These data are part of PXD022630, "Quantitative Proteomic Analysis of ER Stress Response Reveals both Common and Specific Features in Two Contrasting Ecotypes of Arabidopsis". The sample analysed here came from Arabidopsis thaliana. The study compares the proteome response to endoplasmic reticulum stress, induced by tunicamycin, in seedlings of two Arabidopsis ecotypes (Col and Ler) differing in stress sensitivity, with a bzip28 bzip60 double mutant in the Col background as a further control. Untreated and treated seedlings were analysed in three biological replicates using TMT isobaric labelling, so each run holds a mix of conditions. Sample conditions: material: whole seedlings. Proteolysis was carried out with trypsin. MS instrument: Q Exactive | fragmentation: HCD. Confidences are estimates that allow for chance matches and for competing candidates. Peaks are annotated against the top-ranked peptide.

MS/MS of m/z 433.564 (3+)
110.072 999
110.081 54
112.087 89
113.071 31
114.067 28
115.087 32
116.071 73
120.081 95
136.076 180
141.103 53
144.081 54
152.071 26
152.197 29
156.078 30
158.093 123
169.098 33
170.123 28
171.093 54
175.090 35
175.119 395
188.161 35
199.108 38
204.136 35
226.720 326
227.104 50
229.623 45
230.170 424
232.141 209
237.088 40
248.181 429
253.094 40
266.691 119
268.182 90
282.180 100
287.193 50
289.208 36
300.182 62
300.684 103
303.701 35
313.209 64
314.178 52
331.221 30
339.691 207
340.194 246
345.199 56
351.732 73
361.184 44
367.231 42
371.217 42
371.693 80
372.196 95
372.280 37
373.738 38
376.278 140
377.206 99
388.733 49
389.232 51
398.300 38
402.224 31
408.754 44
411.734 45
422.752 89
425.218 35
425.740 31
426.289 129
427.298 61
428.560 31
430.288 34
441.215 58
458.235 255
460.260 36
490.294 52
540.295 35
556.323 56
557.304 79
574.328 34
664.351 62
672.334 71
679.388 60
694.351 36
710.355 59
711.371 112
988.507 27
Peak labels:
y1 175.119
y2 232.141
y3 361.184
y4 458.235
y4++ 229.623
y5 557.304
y6 672.334
b1 377.206
b2 490.294
b3++ 314.178
b4++ 371.693
y1-NH3 158.093
y4-NH3 441.215
b2-CH4SO 426.289
imm H 110.072
imm R-NH3 112.087
cleaved tag 230.170
b2-CH4SO iso1 427.298
Suggested sequence: (tmt)-M(ox)IHDVPEGR (90%)
Bond coverage: 8 of 8
Measured neutral mass: 1297.670 Da
Order not shown by the fragments: none